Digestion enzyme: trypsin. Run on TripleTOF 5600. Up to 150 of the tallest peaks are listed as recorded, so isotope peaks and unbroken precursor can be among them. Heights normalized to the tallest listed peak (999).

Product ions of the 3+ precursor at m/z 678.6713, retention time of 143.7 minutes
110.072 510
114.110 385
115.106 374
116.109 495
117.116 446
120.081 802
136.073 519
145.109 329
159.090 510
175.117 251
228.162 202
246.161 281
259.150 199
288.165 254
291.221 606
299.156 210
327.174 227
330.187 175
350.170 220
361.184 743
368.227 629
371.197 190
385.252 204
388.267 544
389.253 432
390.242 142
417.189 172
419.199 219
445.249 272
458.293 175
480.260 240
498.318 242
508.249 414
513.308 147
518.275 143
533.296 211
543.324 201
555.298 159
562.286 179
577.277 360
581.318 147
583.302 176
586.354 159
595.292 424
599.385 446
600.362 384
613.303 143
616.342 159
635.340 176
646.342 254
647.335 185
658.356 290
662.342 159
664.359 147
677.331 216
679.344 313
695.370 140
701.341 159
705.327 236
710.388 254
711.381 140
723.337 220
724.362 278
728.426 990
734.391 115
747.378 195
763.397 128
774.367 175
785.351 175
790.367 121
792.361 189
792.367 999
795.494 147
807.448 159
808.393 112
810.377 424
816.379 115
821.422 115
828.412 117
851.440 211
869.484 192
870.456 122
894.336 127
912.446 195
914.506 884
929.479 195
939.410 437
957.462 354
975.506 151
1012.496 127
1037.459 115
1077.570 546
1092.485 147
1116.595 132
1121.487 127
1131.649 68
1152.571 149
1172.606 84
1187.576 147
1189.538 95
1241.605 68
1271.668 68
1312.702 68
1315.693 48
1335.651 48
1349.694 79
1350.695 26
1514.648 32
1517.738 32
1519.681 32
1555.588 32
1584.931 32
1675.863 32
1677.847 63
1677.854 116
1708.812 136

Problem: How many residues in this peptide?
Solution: 15 amino acid residues.

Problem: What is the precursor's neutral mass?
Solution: 2032.992 Da [(m/z − 1.00728) × 3].

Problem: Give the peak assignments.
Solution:
ion	m/z
y1	175.117
y3	385.252
y5	599.385
y6	728.426
y7	914.506
y8	1077.570
b1	246.161
b2	361.184
b3	508.249
b4	595.292
b5	723.337
b6	810.377
b7	957.462
y3-NH3	368.227
y10-H2O²⁺	647.335
y13-H2O²⁺	828.412
b4-H2O	577.277
b5-H2O	705.327
b6-H2O	792.367
a3	480.260
imm(F)	120.081
imm(Y)	136.073
imm(W)	159.090
tag ion	145.109
reporter ion	114.110
reporter ion	115.106
reporter ion	116.109
reporter ion	117.116

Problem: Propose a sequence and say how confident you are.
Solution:
  [+144.1021]-TDFSQSFYWETLPLR	0.99

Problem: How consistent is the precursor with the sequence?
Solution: The m/z calculates to 678.6745, so the error is -4.7 ppm.

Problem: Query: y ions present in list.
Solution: y1, y3, y5, y6, y7 and y8.